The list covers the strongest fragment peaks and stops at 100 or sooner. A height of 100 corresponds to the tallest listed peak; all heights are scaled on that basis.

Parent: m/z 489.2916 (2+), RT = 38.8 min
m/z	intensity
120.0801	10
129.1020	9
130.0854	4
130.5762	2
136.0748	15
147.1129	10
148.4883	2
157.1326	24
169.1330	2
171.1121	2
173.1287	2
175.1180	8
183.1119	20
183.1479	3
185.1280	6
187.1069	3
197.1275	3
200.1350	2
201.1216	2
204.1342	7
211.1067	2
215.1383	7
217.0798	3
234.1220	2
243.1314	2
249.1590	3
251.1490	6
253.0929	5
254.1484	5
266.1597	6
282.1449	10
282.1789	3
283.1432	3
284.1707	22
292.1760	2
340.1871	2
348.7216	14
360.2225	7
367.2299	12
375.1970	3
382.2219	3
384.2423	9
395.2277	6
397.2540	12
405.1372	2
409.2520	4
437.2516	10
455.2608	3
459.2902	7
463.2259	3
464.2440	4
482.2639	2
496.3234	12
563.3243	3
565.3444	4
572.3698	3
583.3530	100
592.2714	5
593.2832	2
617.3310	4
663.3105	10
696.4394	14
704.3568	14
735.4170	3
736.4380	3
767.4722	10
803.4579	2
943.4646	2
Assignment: (-17.03)-QVAISVLHK
Probability correct: 0.99
PTMs: cyclisation to pyroglutamate on the N-terminus
Theoretical neutral mass: 976.5706 Da
Matched intensity: 68%
Backbone bonds with an ion: 7 of 8
Organism: Caenorhabditis elegans
Neutral mass: 976.569 Da
Marked peaks: {"129.1020": "y(1)-H2O", "130.0854": "y(1)-NH3", "147.1129": "y(1)", "157.1326": "int. AI-CO", "171.1121": "int. VA", "173.1287": "int. IS-CO", "183.1119": "a(2)", "185.1280": "int. AI", "187.1069": "int. SV", "201.1216": "int. IS", "211.1067": "b(2)", "251.1490": "int. LH", "254.1484": "a(3)", "266.1597": "y(2)-H2O", "282.1449": "b(3)", "284.1707": "y(2)", "292.1760": "y(5)++", "348.7216": "y(6)++", "367.2299": "a(4)", "384.2423": "y(7)++", "395.2277": "b(4)", "397.2540": "y(3)", "437.2516": "int. SVLH", "464.2440": "b(5)-H2O", "482.2639": "b(5)", "496.3234": "y(4)", "563.3243": "b(6)-H2O", "565.3444": "y(5)-H2O", "583.3530": "y(5)", "696.4394": "y(6)", "767.4722": "y(7)"}

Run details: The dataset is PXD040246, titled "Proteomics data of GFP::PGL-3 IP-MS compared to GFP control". Sample species: Caenorhabditis elegans. Proteins were proteolysed with trypsin. The peptide ions were fragmented by HCD; the mass spectrometer was Orbitrap Exploris 480.